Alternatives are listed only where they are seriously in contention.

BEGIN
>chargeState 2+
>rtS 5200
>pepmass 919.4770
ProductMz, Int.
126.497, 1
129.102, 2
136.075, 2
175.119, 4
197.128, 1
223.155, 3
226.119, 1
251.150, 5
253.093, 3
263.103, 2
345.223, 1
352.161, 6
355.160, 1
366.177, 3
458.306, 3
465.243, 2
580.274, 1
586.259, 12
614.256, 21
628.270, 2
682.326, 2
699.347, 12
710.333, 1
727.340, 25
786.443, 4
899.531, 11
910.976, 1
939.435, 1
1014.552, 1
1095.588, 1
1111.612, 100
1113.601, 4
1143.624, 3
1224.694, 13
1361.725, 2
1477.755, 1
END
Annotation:
m/z 175.119: y1 +R
m/z 345.223: y3 +GI
m/z 458.306: y4 +L
m/z 786.443: y7 +AQE
m/z 899.531: y8 +L
m/z 1014.552: y9 +D
m/z 1111.612: y10 +P
m/z 1224.694: y11 +L
m/z 263.103: b2 +FD
m/z 614.256: b5 +VDH
m/z 727.340: b6 +L
m/z 586.259: a5
m/z 699.347: a6
m/z 223.155: internal HL-CO
m/z 251.150: internal HL
m/z 253.093: internal DH
m/z 352.161: internal VDH
m/z 366.177: internal DHL
m/z 465.243: internal VDHL
Putative peptide: FDVDHLPDLAQELGIR
How sure: secure
Molecular formula: C82H128N22O26; Calculated mass: 1836.9370 Da; Precursor mass error: +1.3 ppm; Matched intensity: 89%; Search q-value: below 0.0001; Source protein: Thioredoxin domain-containing protein (SMACR_04684, A0A8S8ZNI7); Precursor neutral mass: 1836.939 Da; Order not shown by the fragments: F1-D2, V3-H5, A10-E12, G14-I15

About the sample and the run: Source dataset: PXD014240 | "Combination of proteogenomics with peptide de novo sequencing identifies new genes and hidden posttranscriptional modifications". The sample was obtained from Sordaria macrospora. Conditions of this sample: strain: R19027 (wild type); genotype: wild type; genome: PRJNA391581; material: mycelium; time: 7 days; medium: BMM liquid medium; method: trypsin digestion, pH 8. Protease for the digest: trypsin.